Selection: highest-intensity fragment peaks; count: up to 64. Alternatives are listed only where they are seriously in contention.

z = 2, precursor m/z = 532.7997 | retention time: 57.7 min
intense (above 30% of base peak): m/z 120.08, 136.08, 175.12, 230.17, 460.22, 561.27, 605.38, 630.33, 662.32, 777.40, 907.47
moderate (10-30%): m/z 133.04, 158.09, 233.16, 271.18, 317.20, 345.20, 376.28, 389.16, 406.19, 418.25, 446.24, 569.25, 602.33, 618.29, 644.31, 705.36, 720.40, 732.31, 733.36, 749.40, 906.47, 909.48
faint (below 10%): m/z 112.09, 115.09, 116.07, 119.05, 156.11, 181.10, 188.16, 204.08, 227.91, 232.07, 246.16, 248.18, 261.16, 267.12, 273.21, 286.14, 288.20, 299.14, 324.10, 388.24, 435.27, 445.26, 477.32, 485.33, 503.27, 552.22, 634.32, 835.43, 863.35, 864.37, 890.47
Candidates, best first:
* (+229.16)-DDAVFIR (prob. 95%)
Mods: a TMT 6/10/11-plex tag on the N-terminus | Chemical formula: C45[13C]4H78N11[15N]O14 | Precursor mass error: -1.6 ppm | Matched intensity: 50% | Neutral mass: 1063.585 Da
Matched peaks:
ion	m/z
y(1)	175.12
b(4)	630.33
immonium F	120.08
b(5)	777.40
y(5)	605.38
b(2)	460.22
tag ion	230.17
y(6)	720.40
y(1)-NH3	158.09
a(4)	602.33
y(3)-NH3	418.25
int. FI-CO	233.16
a(5)	749.40
y(2)-NH3	271.18
b(1)	345.20
a(1)	317.20
immonium R-NH3	112.09
int. FI	261.16
y(2)	288.20
int. DAV	286.14
y(3)	435.27
a(3)	503.27

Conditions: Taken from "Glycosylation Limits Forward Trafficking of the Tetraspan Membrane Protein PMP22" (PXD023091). The sample derives from Homo sapiens. Sample details: strain: HEK293; material: cell lysate; treatment: anti-myc co-immunoprecipitation (PMP22 bait); extract: anti-myc immunoprecipitate; method: TMT 6-plex, MudPIT LC-MS/MS. Digestion: trypsin. Acquired with HCD fragmentation.